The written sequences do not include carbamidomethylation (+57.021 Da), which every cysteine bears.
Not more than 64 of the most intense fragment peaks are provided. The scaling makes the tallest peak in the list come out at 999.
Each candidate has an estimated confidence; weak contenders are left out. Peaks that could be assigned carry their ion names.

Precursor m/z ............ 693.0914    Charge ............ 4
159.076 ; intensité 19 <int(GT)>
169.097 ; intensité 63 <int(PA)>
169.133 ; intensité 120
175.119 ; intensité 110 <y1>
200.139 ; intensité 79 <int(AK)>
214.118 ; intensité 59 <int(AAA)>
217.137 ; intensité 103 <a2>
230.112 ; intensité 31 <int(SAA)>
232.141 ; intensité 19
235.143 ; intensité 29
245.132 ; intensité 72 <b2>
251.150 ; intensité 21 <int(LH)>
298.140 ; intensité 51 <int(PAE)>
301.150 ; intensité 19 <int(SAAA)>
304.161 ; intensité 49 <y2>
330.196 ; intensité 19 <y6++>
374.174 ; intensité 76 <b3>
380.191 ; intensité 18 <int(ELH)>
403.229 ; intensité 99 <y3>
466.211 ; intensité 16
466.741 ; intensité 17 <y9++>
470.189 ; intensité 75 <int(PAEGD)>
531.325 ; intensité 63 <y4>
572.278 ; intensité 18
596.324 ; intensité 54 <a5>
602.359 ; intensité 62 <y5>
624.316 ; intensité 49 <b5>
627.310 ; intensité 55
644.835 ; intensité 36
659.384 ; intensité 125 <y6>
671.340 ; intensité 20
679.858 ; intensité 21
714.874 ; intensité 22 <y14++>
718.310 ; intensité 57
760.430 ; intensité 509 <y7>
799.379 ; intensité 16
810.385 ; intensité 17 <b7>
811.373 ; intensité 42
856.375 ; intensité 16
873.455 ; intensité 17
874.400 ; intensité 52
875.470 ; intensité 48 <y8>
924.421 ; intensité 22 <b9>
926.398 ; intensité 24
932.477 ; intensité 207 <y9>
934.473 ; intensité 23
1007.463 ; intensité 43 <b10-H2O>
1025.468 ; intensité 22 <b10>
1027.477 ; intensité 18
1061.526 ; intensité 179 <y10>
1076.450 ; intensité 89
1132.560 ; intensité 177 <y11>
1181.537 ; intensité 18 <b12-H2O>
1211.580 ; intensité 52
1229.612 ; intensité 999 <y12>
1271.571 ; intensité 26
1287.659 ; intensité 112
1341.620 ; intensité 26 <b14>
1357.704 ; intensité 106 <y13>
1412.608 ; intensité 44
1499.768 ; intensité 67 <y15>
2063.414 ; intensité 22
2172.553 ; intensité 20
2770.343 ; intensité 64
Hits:
- LMELHGEGGTSSAAAKPAEGDTGAKVER: 95%
Chemical formula: C114H189N35O43S | Theoretical neutral mass: 2768.3399 Da | Share of listed intensity explained: 79%

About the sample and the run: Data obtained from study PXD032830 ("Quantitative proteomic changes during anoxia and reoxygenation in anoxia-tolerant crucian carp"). Sample details: organism: Carassius carassius. The digestion used trypsin. Acquired on Q Exactive.